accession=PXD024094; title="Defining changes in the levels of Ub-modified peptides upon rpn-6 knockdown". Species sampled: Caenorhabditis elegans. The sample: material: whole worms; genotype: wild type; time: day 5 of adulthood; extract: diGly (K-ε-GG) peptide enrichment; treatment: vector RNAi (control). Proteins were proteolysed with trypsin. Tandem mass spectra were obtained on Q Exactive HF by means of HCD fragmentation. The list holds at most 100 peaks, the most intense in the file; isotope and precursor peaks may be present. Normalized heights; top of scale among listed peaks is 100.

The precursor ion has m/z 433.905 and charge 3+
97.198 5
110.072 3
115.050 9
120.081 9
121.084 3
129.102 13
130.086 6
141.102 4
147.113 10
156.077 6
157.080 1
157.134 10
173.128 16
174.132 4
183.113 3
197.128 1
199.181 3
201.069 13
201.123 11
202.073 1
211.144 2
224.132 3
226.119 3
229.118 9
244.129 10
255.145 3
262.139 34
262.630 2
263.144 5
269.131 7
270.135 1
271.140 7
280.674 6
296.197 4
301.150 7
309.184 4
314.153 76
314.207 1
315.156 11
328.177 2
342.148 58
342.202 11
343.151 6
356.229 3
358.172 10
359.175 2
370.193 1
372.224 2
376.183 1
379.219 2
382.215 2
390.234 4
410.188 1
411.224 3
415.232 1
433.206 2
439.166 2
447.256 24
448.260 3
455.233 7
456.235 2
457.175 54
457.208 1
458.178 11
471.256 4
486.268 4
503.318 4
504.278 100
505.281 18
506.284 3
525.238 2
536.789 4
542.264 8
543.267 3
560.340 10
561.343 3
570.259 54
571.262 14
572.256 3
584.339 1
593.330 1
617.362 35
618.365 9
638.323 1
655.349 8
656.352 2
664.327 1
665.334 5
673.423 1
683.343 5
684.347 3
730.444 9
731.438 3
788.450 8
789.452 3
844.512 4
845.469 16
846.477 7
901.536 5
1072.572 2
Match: IC[Nethylmaleimide]LDILK[GG]DK (confident, 98%)
PTMs: N-ethylmaleimide on C2 and a diglycine remnant of ubiquitin on K7; Elemental formula: C57H98N14O18S; Matched intensity: 73%; Cleavages seen: 7 of 8; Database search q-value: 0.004; Stretches of unproven order: I1-C2
Peak assignments: 504.278 is y3; 314.153 is a2; 342.148 is b2; 570.259 is b4; 457.175 is int C[Nethylmaleimide]LD; 617.362 is y4; 262.139 is y2; 505.281 is y3 iso1; 845.469 is y6; 571.262 is b4 iso1; 129.102 is y1-H2O; 315.156 is a2 iso1; 342.202 is int LDI; 201.123 is int LD-CO; 458.178 is int C[Nethylmaleimide]LD iso1; 147.113 is y1; 358.172 is int K[GG]D; 244.129 is y2-H2O; 618.365 is y4 iso1; 229.118 is int LD; 730.444 is y5; 542.264 is a4; 655.349 is a5; 455.233 is b3; 846.477 is y6 iso1; 343.151 is b2 iso1; 130.086 is y1-NH3; 683.343 is b5; 263.144 is y2 iso1; 665.334 is b5-H2O; 471.256 is int LK[GG]D; 486.268 is y3-H2O; 309.184 is y4(2+); 356.229 is int LK[GG]; 543.267 is a4 iso1; 506.284 is y3 iso2; 684.347 is b5 iso1; 359.175 is int K[GG]D iso1; 656.352 is a5 iso1; 456.235 is b3 iso1; 584.339 is int DILK[GG]